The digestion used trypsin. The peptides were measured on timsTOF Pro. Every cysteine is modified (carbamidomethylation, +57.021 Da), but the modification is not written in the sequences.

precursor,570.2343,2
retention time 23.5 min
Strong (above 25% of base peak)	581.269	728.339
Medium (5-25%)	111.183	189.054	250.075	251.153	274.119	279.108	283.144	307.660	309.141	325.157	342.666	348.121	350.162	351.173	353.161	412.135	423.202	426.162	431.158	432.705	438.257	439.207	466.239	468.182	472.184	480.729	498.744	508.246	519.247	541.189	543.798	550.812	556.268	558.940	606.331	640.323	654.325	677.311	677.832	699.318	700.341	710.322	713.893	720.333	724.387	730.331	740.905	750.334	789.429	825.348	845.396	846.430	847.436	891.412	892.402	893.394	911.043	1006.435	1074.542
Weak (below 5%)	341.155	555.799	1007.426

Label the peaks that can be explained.
- 412.14: y_3
- 353.16: b_4
- 466.24: b_5
- 581.27: b_6
- 728.34: b_7
- 891.41: b_8
- 1006.44: b_9
- 541.19: y_4-18
- 710.32: b_7-18
- 700.34: a_7

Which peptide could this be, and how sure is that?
{"SGAHIDFYDD": 0.99}